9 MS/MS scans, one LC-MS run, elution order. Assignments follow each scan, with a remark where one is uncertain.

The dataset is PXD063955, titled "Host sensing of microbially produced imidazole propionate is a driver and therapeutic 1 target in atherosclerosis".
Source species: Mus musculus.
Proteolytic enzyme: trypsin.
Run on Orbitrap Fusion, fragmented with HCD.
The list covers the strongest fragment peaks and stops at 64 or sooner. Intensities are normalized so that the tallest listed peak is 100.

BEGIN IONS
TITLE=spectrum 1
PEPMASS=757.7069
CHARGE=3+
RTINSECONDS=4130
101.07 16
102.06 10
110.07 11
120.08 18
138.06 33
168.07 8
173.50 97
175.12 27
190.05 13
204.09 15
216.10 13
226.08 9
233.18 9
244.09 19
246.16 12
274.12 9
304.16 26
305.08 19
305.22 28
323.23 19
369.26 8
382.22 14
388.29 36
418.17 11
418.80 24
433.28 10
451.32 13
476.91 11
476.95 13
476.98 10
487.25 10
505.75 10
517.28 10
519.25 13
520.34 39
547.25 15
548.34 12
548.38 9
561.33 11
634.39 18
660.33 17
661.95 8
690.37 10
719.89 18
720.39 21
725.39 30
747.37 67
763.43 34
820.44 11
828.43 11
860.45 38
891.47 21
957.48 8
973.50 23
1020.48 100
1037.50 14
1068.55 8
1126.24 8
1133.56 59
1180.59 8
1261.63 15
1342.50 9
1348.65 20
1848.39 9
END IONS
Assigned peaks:
101.07: imm(Q)
102.06: imm(E)
175.12: y1
304.16: y2
305.22: tag ion
382.22: b4++
505.75: b6++
520.34: b2
547.25: y4
634.39: b3
660.33: y5
747.37: y6
763.43: b4
860.45: y7
1020.48: y8
1133.56: y9
1261.63: y10
1348.65: y11
Call: SK[TMTpro]NEC[Carbamidomethyl]SQLC[Carbamidomethyl]LSLNEER
Estimated confidence: 99%
Modifications: a TMTpro tag on K2, carbamidomethylation on C5 and carbamidomethylation on C9
Precursor mass error: +1.5 ppm
Backbone bonds with an ion: 13 of 15
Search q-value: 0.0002
Source protein: Leucine zipper protein 1 (Luzp1, Q8R4U7)
Measured neutral mass: 2270.099 Da

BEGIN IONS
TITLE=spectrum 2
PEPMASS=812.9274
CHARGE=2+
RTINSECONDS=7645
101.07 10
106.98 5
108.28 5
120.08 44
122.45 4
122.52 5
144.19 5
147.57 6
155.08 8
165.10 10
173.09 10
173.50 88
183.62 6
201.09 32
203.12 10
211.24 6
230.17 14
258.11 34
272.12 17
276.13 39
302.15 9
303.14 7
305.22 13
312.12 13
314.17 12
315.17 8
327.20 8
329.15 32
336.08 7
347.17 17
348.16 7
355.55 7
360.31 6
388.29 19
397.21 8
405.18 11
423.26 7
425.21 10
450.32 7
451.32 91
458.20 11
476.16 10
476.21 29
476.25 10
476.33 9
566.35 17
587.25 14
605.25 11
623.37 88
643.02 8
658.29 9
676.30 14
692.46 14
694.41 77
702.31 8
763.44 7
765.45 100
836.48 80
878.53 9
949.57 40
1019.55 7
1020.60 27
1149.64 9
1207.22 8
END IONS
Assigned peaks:
101.07: imm(Q)
120.08: imm(F)
173.09: a2
201.09: b2
258.11: int. QE
276.13: int. FQ
305.22: tag ion
314.17: int. EAL
327.20: int. ALAA
329.15: int. QEA
347.17: int. AFQ
348.16: b3
405.18: int. FQE
451.32: y1
458.20: b4-H2O
476.21: b4
566.35: y2
587.25: b5-H2O
605.25: b5
623.37: y3
658.29: b6-H2O
676.30: b6
694.41: y4
765.45: y5
836.48: y6
949.57: y7
1020.60: y8
1149.64: y9
Call: EAFQEALAAAGDK[TMTpro]
Estimated confidence: 99%
Modifications: a TMTpro tag on K13
Precursor mass error: -1.6 ppm
Backbone bonds with an ion: 11 of 12
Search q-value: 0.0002
Source protein: Thioredoxin (Txn, P10639)
Measured neutral mass: 1623.840 Da

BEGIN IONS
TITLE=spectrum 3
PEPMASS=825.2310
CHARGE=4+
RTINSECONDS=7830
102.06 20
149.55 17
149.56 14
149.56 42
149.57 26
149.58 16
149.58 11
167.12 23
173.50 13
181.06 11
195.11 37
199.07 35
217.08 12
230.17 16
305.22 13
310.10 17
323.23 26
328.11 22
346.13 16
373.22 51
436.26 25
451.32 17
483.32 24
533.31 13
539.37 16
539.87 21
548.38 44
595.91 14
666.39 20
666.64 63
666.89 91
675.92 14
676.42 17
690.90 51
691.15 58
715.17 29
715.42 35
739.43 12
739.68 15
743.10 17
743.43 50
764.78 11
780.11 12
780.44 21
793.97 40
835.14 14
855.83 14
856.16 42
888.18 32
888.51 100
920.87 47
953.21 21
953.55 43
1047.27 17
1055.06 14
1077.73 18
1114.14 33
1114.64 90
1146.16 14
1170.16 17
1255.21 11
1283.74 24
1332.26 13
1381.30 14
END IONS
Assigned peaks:
102.06: imm(E)
305.22: tag ion
451.32: y1
483.32: b3++
539.37: y4++
539.87: y4++ iso1
548.38: y2
595.91: y5++
675.92: b7++
676.42: b7++ iso1
1077.73: y4
Call: [TMTpro]-LK[TMTpro]N[Deamidated]GLSQPSEEEADIPK[TMTpro]PK[TMTpro]
Estimated confidence: 85%
Modifications: a TMTpro tag on the N-terminus, a TMTpro tag on K2, deamidation on N3, a TMTpro tag on K17 and a TMTpro tag on K19
Precursor mass error: -0.8 ppm
Backbone bonds with an ion: 6 of 18
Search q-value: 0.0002
Source protein: Nucleolar RNA helicase 2 (Ddx21, Q9JIK5)
Measured neutral mass: 3296.895 Da

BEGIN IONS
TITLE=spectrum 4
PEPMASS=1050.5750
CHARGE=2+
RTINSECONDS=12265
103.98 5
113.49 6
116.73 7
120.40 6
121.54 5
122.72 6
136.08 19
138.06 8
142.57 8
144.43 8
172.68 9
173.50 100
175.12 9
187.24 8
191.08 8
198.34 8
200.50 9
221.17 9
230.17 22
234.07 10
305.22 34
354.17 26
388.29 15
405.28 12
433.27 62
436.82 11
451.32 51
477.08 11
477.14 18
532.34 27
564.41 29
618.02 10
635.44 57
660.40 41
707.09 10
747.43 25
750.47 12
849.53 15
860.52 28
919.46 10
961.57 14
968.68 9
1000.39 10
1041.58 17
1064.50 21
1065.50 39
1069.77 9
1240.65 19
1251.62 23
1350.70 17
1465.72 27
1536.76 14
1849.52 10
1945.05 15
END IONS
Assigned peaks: -
Call: none found
Measured neutral mass: 2099.135 Da

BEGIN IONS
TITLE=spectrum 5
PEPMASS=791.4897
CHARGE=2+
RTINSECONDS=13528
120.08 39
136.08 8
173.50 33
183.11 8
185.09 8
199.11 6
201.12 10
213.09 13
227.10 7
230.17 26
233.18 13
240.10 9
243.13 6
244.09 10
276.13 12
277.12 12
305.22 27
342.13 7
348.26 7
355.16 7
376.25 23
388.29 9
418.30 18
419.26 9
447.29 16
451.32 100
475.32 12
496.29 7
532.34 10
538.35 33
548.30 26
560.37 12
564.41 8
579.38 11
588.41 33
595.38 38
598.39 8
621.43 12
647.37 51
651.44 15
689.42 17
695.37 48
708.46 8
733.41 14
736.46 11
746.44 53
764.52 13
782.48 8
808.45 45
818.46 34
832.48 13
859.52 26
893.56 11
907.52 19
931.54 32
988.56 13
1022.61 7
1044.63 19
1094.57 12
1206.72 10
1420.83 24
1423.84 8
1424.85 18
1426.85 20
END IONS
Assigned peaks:
305.22: tag ion
348.26: a1
376.25: b1
447.29: b2
451.32: y1
538.35: y2
560.37: b3
651.44: y3
689.42: b4
764.52: y4
782.48: p-H2O++
818.46: b5
893.56: y5
931.54: b6
1022.61: y6
1044.63: b7
1206.72: y8
Call: [TMTpro]-AALQ[Deamidated]ELLSK[TMTpro]
Estimated confidence: 99%
Modifications: a TMTpro tag on the N-terminus, deamidation on Q4 and a TMTpro tag on K9
Precursor mass error: +0.9 ppm
Backbone bonds with an ion: 8 of 8
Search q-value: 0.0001
Source protein: Small ribosomal subunit protein eS25 (Rps25, P62852)
Measured neutral mass: 1580.965 Da

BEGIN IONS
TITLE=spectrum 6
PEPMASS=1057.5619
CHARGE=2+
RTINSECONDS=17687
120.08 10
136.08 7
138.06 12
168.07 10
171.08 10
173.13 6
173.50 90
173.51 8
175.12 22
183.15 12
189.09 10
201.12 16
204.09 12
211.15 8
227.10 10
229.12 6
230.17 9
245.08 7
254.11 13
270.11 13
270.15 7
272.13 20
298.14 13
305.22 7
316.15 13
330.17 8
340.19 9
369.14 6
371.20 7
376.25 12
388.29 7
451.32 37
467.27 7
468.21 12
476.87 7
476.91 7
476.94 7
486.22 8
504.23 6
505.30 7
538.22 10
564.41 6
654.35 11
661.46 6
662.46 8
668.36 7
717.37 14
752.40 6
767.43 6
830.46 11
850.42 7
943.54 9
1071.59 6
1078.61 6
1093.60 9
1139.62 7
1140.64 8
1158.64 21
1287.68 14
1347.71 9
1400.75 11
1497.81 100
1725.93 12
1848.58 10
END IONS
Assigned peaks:
175.12: y1
305.22: tag ion
504.23: y4
1071.59: b6
1140.64: b7-H2O
1158.64: b7
Call: [TMTpro]-HSIRLC[Carbamidomethyl]SPRQAEAER
Estimated confidence: 75%
Measured neutral mass: 2113.109 Da

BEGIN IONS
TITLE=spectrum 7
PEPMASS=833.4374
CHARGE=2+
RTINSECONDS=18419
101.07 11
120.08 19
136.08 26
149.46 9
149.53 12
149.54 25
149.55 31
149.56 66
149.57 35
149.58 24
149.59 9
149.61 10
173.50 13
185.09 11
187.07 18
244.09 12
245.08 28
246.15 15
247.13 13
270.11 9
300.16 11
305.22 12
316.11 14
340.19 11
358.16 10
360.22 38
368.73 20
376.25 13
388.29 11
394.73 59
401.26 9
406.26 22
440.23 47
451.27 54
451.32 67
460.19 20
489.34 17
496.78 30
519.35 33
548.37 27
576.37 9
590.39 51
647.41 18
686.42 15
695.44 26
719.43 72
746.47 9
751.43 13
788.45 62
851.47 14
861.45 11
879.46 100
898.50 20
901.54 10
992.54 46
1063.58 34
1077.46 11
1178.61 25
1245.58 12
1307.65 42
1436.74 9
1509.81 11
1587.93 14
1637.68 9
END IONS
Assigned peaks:
246.15: y2
300.16: int. LAD
305.22: tag ion
316.11: int. ADE
358.16: int. DEL
406.26: b1
460.19: int. C[Carbamidomethyl]LAD
519.35: b2
590.39: b3
719.43: b4
851.47: a5
861.45: b5-H2O
879.46: b5
992.54: b6
1063.58: b7
1178.61: b8
1307.65: b9
Call: [TMTpro]-TIAEC[Carbamidomethyl]LADELIN
Estimated confidence: 99%
Modifications: a TMTpro tag on the N-terminus and carbamidomethylation on C5
Precursor mass error: -0.8 ppm
Backbone bonds with an ion: 10 of 11
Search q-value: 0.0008
Source protein: Small ribosomal subunit protein uS7 (Rps5, P97461)
Measured neutral mass: 1664.860 Da
Cleavage: one end was not made by the enzyme

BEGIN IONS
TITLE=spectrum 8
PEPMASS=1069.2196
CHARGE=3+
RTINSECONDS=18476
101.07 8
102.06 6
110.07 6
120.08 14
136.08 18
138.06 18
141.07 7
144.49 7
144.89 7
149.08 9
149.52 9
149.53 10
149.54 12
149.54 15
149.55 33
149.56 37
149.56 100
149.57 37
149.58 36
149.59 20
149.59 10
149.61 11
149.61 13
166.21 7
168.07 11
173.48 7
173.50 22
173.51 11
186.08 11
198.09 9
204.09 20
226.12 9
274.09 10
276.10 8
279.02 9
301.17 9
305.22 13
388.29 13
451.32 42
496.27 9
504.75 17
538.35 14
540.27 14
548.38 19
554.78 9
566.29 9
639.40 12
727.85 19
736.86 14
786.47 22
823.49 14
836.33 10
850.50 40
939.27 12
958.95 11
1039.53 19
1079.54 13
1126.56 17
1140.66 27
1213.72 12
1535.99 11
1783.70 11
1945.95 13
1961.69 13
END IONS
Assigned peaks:
101.07: imm(Q)
102.06: imm(E)
120.08: imm(F)
136.08: imm(Y)
305.22: tag ion
451.32: y1
538.35: y2
639.40: y3
786.47: y4
1039.53: b6
1126.56: b7
1140.66: y8
Call: [TMTpro]-TIEDFESMNTYLQTSPASVFTSK[TMTpro] isolated at M+1
Estimated confidence: 90%
Modifications: a TMTpro tag on the N-terminus and a TMTpro tag on K23
Backbone bonds with an ion: 7 of 22
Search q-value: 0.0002
Source protein: Arylamine N-acetyltransferase 2 (Nat2, P50295)
Measured neutral mass: 3204.637 Da (M+1 peak)

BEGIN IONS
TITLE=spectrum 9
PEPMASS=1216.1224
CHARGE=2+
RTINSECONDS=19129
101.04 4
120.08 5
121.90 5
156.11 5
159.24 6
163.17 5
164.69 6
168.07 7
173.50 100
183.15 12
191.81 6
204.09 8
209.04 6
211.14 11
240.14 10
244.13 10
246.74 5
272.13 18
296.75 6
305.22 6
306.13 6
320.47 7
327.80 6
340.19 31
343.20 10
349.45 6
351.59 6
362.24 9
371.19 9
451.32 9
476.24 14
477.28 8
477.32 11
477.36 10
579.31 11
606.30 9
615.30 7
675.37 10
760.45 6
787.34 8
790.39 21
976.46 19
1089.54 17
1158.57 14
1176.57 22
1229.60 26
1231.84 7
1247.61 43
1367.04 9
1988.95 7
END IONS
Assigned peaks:
244.13: y3-H2O
305.22: tag ion
340.19: int. PLE
362.24: b1
675.37: b4
790.39: b5
976.46: b7
1089.54: b8
1158.57: b9-H2O
1176.57: b9
1229.60: b10-H2O
1247.61: b10
Call: [TMTpro]-GPSEN[Deamidated]GELSAPLELGSLVNGVS
Estimated confidence: 85%
Modifications: a TMTpro tag on the N-terminus and deamidation on N5
Precursor mass error: -6.1 ppm
Backbone bonds with an ion: 7 of 21
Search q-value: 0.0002
Source protein: RNA-binding protein FXR2 (Fxr2, Q9WVR4)
Measured neutral mass: 2430.230 Da